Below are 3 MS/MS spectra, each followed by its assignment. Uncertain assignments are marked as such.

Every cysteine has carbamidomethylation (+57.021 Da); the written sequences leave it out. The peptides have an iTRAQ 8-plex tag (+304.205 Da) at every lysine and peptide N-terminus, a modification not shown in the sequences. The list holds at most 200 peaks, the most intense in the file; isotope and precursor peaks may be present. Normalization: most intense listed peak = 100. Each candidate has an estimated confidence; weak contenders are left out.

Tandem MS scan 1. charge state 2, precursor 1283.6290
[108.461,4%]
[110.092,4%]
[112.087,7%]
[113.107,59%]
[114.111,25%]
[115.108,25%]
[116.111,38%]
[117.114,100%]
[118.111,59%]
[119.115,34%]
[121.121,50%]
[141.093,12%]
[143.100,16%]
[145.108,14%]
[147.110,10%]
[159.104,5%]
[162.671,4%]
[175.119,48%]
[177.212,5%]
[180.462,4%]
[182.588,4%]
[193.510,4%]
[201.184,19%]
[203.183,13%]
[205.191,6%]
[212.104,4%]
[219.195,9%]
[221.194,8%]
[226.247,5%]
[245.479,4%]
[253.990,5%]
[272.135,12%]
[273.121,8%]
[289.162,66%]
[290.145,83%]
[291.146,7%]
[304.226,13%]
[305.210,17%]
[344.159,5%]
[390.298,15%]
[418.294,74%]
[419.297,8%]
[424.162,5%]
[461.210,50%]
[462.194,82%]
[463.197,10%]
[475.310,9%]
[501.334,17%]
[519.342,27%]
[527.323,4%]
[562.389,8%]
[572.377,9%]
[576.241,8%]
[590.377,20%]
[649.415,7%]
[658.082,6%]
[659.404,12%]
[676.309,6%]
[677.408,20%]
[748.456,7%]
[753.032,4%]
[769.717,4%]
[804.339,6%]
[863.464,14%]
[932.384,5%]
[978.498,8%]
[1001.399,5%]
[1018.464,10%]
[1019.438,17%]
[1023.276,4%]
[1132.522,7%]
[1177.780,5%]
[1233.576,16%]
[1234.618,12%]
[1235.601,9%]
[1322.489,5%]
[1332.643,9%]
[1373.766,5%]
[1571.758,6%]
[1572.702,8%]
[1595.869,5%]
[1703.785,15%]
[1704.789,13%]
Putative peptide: LTASADNQEVTISQQ[Deamidated]VDGDNR
Confidence: low, 55%
Next best: LTASADNQEVTISQQVDGDN[Deamidated]R (very low, 20%); LTASADNQEVTISQ[Deamidated]QVDGDNR (very low, 20%)
Positional isomers that this scan does not fully resolve.
Fragment annotation for the first candidate:
112.087 → immonium R-NH3
113.107 → tag reporter
114.111 → tag reporter
115.108 → tag reporter
116.111 → tag reporter
117.114 → tag reporter
118.111 → tag reporter
119.115 → tag reporter
121.121 → tag reporter
175.119 → y1
272.135 → y2-NH3
289.162 → y2
305.210 → tag ion
390.298 → a1
418.294 → b1
419.297 → b1 M+1
461.210 → y4
501.334 → b2-H2O
519.342 → b2
562.389 → a3
572.377 → b3-H2O
576.241 → y5
590.377 → b3
649.415 → a4
659.404 → b4-H2O
677.408 → b4
748.456 → b5
804.339 → y7
863.464 → b6
1019.438 → y9
1132.522 → y10
1233.576 → y11
1234.618 → b9
1332.643 → y12
1571.758 → y14-H2O
1572.702 → y14-NH3
1703.785 → y15
1704.789 → y15 M+1

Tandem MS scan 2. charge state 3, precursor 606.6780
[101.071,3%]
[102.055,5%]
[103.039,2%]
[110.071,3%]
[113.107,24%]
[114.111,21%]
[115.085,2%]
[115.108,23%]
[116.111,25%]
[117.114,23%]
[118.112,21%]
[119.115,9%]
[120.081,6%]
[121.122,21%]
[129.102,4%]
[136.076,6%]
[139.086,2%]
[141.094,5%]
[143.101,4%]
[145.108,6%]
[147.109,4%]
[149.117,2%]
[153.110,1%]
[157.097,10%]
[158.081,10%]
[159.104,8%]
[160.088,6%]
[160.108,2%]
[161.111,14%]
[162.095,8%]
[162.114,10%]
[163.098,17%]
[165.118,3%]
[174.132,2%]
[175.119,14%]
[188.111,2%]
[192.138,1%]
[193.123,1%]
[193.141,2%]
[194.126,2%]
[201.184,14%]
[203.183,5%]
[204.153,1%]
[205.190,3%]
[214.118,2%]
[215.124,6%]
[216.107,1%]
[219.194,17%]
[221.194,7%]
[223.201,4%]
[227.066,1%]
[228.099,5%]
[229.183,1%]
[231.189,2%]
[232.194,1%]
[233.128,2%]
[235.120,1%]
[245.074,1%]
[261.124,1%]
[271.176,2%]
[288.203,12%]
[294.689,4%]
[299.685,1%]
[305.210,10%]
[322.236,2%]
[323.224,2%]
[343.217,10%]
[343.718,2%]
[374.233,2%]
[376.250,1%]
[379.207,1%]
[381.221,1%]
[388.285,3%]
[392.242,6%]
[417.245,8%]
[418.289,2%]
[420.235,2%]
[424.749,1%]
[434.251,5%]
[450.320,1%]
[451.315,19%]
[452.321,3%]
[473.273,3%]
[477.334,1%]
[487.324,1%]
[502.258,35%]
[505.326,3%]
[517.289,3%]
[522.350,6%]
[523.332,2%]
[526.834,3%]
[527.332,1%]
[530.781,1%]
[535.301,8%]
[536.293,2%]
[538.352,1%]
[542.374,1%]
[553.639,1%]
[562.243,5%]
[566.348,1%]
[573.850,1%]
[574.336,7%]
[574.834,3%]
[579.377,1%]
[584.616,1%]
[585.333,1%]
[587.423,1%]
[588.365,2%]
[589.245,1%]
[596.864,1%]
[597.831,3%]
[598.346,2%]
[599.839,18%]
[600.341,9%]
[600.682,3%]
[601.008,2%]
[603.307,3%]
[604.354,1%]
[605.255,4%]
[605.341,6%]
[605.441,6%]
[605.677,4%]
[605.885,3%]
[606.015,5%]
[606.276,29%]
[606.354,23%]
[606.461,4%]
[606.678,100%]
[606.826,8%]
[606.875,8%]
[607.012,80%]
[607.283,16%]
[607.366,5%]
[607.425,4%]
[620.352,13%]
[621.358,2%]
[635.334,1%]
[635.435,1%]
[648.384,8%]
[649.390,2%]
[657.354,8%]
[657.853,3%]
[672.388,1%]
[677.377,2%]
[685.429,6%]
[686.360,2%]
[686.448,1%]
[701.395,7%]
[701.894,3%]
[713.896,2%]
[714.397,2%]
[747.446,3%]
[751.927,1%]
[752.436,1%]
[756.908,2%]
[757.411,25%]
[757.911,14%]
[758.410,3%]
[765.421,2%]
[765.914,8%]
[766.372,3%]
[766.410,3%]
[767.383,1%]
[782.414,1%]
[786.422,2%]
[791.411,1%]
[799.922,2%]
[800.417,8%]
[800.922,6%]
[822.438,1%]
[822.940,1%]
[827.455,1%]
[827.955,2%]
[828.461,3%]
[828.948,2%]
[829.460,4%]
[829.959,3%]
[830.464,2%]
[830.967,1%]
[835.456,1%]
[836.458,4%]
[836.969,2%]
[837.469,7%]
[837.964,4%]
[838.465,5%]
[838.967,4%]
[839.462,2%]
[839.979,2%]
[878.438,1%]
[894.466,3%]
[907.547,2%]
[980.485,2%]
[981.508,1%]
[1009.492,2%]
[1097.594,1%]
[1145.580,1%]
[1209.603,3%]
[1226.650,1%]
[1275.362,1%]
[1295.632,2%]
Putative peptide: SLDKYADELR
Confidence: very high, 99%
Next best: none
Matched intensity: 46% | Bond coverage: 8 of 9 | Source protein: fructose-bisphosphate aldolase (PTTT1_LOCUS32960, A0A8J9X6Q1) | Specificity: one end was not made by the enzyme
Fragment annotation:
102.055 → immonium E
113.107 → tag reporter
114.111 → tag reporter
115.108 → tag reporter
116.111 → tag reporter
117.114 → tag reporter
118.112 → tag reporter
119.115 → tag reporter
121.122 → tag reporter
136.076 → immonium Y
175.119 → y1
271.176 → y2-NH3
288.203 → y2
305.210 → tag ion
392.242 → b1
417.245 → y3
477.334 → a2
505.326 → b2
526.834 → b4 2+
527.332 → b4 2+ M+1
599.839 → y7 2+
600.341 → y7 2+ M+1
601.008 → precursor-NH3 3+
603.307 → y5
606.678 → precursor 3+
607.012 → precursor 3+ M+1
620.352 → b3
621.358 → b3 M+1
657.354 → y8 2+
657.853 → y8 2+ M+1
701.395 → b7 2+
701.894 → b7 2+ M+1
713.896 → y9 2+
714.397 → y9 2+ M+1
756.908 → b8-H2O 2+
757.411 → b8-NH3 2+
757.911 → b8-NH3 2+ M+1
758.410 → b8-NH3 2+ M+2
765.914 → b8 2+
766.372 → y6
766.410 → b8 2+ M+1

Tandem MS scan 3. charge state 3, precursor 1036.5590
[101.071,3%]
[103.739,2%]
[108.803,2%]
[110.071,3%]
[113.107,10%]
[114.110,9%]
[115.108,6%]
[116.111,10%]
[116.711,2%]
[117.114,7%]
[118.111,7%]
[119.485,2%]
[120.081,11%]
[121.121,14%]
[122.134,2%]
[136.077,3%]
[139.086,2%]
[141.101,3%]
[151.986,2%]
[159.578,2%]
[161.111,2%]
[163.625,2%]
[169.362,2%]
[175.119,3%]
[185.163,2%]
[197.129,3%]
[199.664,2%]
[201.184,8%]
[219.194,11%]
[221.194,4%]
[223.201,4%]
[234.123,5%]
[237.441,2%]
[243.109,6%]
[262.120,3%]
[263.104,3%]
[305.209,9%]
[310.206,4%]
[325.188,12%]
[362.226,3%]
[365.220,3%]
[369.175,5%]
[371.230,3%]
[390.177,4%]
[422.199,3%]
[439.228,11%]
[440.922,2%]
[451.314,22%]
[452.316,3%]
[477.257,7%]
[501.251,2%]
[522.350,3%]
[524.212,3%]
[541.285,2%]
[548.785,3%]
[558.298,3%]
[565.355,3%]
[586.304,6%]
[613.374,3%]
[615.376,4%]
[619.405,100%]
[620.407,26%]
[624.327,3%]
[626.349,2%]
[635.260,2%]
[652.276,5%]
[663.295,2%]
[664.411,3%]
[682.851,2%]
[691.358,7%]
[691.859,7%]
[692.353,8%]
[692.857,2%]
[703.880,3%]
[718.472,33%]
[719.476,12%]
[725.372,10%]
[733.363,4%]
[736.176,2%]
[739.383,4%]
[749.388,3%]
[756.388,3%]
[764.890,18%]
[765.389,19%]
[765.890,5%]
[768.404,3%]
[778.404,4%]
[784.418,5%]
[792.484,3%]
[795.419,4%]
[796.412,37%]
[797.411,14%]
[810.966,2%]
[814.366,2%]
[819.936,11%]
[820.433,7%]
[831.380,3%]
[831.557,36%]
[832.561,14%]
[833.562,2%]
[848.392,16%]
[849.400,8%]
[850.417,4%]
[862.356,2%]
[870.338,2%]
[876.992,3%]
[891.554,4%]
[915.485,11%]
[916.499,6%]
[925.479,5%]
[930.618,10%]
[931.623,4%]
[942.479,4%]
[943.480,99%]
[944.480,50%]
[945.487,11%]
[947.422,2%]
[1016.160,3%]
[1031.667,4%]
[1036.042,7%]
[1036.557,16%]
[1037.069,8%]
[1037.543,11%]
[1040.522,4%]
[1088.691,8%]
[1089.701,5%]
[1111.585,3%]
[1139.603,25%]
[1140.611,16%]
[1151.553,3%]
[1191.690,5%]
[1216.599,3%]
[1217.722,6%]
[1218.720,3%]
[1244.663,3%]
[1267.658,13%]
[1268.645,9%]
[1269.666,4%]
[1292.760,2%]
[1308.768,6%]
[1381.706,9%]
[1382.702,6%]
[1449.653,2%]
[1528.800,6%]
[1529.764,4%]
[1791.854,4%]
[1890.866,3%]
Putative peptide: GDFTAFPVQNFFDVEGTVIVPAK via the M+1 peak
Confidence: high, 95%
Next best: none
Matched intensity: 64% | Bond coverage: 19 of 22 | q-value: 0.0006 | Source protein: Uncharacterized protein (PHATRDRAFT_38175, B7G554)
Fragment annotation:
101.071 → immonium Q
113.107 → tag reporter
114.110 → tag reporter
115.108 → tag reporter
116.111 → tag reporter
117.114 → tag reporter
118.111 → tag reporter
121.121 → tag reporter
197.129 → PV internal
243.109 → QN internal
305.209 → tag ion
310.206 → y3 2+
325.188 → PVQ internal
362.226 → b1
390.177 → QNF internal
439.228 → PVQN internal
451.314 → y1
452.316 → y1 M+1
477.257 → b2
522.350 → y2
524.212 → NFFD internal
619.405 → y3
620.407 → y3 M+1
624.327 → b3
718.472 → y4
719.476 → y4 M+1
725.372 → b4
733.363 → PVQNFF internal
778.404 → b5-H2O
796.412 → b5
797.411 → b5 M+1
831.557 → y5
832.561 → y5 M+1
833.562 → y5 M+2
915.485 → a6
925.479 → b6-H2O
930.618 → y6
931.623 → y6 M+1
943.480 → b6
944.480 → b6 M+1
945.487 → b6 M+2
1031.667 → y7
1040.522 → b7
1088.691 → y8
1089.701 → y8 M+1
1139.603 → b8
1140.611 → b8 M+1
1217.722 → y9
1218.720 → y9 M+1
1267.658 → b9
1381.706 → b10
1382.702 → b10 M+1

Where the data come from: The sample was taken from Phaeodactylum tricornutum. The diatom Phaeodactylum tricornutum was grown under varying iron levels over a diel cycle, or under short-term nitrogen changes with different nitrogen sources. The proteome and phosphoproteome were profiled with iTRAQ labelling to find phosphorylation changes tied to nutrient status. The protease used was trypsin. The spectra were recorded on LTQ Orbitrap Velos.